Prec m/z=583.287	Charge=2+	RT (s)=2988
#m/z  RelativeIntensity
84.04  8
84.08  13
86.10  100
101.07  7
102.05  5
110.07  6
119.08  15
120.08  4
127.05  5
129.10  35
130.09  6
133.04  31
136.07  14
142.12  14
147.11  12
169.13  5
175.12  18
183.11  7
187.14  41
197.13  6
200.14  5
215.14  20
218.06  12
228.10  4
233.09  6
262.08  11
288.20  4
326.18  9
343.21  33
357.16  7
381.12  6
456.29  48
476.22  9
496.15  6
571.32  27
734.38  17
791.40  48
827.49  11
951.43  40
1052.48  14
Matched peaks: y1 175.12, y3 343.21, y4 456.29, y5 571.32, y6 734.38, y7 791.40, y8 951.43, y8²⁺ 476.22, y9 1052.48, b2 215.14, y3-NH3 326.18, b2-H2O 197.13, b3-H2O 357.16, a2 187.14, int(C(cam)G) 218.06, int(TC(cam)) 262.08, int(C(cam)GY) 381.12, int(C(cam)GYD) 496.15, imm L/I 86.10, imm C(cam) 133.04, imm Y 136.07
Proposed sequence: ITC(cam)GYDLPAR
Estimated confidence: 0.99
Formula: C50H80N14O16S | Calculated monoisotopic mass: 1164.5597 Da | Backbone bonds with an ion: 8 of 9 | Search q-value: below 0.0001 | Residues whose order the peaks leave open: P8-A9

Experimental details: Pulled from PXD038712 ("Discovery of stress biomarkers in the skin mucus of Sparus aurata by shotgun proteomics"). Organism(s): Sparus aurata. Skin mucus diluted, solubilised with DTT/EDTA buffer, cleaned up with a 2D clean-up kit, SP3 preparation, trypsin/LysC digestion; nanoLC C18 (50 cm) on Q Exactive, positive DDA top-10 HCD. Sample conditions: material: skin mucus; treatment: hypoxia. Proteins were cut into peptides with trypsin. Source instrument: Q Exactive.